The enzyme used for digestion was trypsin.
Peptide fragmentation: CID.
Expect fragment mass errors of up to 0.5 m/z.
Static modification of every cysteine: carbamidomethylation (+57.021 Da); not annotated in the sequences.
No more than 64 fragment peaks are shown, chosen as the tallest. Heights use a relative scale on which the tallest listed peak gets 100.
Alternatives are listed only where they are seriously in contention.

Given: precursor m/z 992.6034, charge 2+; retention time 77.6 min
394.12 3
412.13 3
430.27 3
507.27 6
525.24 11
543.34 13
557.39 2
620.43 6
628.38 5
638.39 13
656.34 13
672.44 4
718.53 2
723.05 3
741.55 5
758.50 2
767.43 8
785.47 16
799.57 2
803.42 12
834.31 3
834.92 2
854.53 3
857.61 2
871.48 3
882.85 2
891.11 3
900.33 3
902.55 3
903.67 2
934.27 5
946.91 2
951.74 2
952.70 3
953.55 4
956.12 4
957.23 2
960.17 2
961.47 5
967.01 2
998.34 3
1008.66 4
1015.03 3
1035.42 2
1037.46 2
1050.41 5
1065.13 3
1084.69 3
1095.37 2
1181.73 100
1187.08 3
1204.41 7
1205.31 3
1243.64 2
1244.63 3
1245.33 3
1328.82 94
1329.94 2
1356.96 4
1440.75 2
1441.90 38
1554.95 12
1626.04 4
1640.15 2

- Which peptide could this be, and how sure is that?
  STVAAIIFPVMILALVAVR
Probability correct: 0.99

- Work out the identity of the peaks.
  412.13 b5-H2O+, 430.27 b5+, 525.24 b6-H2O+, 543.34 b6+, 557.39 y5+, 638.39 b7-H2O+, 656.34 b7+, 741.55 y7+, 785.47 b8-H2O+, 803.42 b8+, 854.53 y8+, 1084.69 y10+, 1181.73 y11+, 1243.64 b12+, 1328.82 y12+, 1329.94 y12+ isotope, 1441.90 y13+, 1554.95 y14+, 1626.04 y15+